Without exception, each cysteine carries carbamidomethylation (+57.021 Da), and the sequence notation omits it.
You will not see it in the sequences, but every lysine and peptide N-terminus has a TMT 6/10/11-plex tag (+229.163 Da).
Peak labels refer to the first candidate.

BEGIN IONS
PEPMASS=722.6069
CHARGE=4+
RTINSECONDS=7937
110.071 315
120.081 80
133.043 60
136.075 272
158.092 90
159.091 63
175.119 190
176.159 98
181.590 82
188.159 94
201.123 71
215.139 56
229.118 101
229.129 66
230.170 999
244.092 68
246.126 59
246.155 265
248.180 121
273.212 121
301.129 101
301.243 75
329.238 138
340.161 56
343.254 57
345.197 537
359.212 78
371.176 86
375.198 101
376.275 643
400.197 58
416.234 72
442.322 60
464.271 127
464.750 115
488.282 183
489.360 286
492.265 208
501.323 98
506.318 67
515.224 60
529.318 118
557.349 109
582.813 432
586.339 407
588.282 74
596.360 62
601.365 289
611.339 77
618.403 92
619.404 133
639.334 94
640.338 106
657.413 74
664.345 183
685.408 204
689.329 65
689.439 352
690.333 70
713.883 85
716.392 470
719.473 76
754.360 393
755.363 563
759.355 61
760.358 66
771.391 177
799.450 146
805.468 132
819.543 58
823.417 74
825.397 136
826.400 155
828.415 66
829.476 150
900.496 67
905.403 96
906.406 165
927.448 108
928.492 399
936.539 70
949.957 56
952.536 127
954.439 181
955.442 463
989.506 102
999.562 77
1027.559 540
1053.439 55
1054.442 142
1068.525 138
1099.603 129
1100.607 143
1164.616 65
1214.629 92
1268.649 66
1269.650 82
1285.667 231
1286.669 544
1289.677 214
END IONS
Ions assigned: {"175.119": "y1", "246.155": "y2", "375.198": "y3", "488.282": "y4", "601.365": "y5", "716.392": "y6", "829.476": "y7", "989.506": "y8", "359.212": "b1", "416.234": "b2", "529.318": "b3", "586.339": "b4", "685.408": "b5", "799.450": "b6", "928.492": "b7", "1027.559": "b8", "1164.616": "b9", "582.813": "b9++", "664.345": "b10++", "713.883": "b11++", "771.391": "b12++", "828.415": "b13++", "949.957": "b15++", "158.092": "y1-NH3", "229.129": "y2-NH3", "501.323": "a3", "657.413": "a5", "900.496": "a7", "999.562": "a8", "400.197": "int(VHY)", "515.224": "int(HYVD)", "110.071": "imm(H)", "133.043": "imm(C(cam))", "136.075": "imm(Y)", "230.170": "tag ion"}
Peptide: EGLGVNEVHYVDNQDCIDLIEAR [99%]
Modified residues: only the fixed ones; Molecular formula: C120[13C]4H196N33[15N]O43S; Calculated monoisotopic mass: 2886.4021 Da; Precursor mass error: -1.2 ppm; Share of listed intensity explained: 42%; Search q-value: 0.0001; Taxon: Sus scrofa; Neutral mass: 2886.398 Da
Looks chimeric with: DFFDAEIK (2+), giving y1 376.275, y2 489.360, b2 492.265, y3 618.403, b3 639.334, y4 689.439, b4 754.360, b5 825.397, b6 954.439

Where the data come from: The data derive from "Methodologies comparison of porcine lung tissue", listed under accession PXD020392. In terms of species, the sample is from Sus scrofa domesticus. The sample: material: lung tissue; tmt mix: control and hydrogen sulfide inhalation lung samples; fraction: fraction 4. The peptides result from digestion with trypsin. Fragmentation was carried out by HCD, with Orbitrap Fusion Lumos as the instrument.